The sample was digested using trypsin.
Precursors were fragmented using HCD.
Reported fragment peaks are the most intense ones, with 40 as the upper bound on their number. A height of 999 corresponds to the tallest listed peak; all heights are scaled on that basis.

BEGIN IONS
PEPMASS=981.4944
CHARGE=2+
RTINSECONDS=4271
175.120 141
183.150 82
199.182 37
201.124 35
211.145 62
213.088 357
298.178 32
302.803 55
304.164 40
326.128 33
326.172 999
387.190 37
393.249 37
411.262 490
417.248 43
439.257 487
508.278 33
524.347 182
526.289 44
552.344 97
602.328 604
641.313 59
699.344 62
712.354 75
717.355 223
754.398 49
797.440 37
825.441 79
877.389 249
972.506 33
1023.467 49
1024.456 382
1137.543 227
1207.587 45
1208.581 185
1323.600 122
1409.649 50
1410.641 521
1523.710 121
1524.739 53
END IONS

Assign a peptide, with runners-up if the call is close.
LPDLISDALFC(+57.02)N(+0.98)GQIER [99%]

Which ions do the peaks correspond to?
[(175.12, "y(1)"), (183.15, "a(2)"), (201.12, "int. IS"), (211.15, "b(2)"), (213.09, "int. PD"), (298.18, "a(3)"), (304.16, "y(2)"), (326.17, "b(3)"), (387.19, "int. ISDA"), (411.26, "a(4)"), (417.25, "y(3)"), (439.26, "b(4)"), (524.35, "a(5)"), (526.29, "int. PDLIS"), (552.34, "b(5)"), (602.33, "y(5)"), (641.31, "int. PDLISD"), (699.34, "y(6)-H2O"), (717.36, "y(6)"), (754.40, "b(7)"), (797.44, "a(8)"), (825.44, "b(8)"), (877.39, "y(7)"), (1024.46, "y(8)"), (1137.54, "y(9)"), (1208.58, "y(10)"), (1323.60, "y(11)"), (1410.64, "y(12)"), (1523.71, "y(13)")]

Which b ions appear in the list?
b2, b3, b4, b5, b7 and b8.

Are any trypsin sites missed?
Missed sites: 0.

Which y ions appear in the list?
y1, y2, y3, y5, y6, y7, y8, y9, y10, y11, y12 and y13.

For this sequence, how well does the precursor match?
Error +9.1 ppm vs. calculated m/z 981.4855.